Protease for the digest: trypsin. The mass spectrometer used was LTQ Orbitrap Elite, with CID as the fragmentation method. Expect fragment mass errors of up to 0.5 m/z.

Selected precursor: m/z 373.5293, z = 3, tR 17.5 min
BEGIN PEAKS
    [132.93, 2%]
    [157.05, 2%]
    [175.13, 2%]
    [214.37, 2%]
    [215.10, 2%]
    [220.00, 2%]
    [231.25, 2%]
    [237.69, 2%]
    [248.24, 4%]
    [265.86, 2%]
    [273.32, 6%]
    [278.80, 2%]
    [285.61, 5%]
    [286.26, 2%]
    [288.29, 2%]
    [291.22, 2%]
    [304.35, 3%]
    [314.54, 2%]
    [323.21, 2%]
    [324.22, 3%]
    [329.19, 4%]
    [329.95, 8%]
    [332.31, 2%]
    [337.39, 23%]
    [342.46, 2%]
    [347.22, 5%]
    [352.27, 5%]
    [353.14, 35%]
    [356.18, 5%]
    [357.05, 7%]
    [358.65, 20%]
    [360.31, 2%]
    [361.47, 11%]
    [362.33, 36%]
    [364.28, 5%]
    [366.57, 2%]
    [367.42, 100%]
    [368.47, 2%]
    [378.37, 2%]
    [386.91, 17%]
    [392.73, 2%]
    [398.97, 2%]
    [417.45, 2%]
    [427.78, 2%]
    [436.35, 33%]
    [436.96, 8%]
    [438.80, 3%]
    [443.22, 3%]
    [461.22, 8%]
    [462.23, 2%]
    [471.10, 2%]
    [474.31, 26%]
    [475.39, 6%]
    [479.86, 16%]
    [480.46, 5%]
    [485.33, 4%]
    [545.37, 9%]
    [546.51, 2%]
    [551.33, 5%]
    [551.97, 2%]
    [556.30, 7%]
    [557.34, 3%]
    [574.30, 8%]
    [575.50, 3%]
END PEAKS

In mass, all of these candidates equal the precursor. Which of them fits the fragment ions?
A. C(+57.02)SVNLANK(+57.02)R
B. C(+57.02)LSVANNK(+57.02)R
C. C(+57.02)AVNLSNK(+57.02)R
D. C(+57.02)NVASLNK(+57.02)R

The answer is A. Series b and y, matched ions: 14 for A, 7 for B, 6 for C and 6 for D.

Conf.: 0.90
Ion assignments: y1 (175.13), b3-H2O (329.19), b3 (347.22), y2 (360.31), precursor-H2O^3 (367.42), y6^2 (386.91), y7^2 (436.35), b4 (461.22), b4+i (462.23), y3 (474.31), y3+i (475.39), y8^2 (479.86), y4 (545.37), y4+i (546.51), b5 (574.30)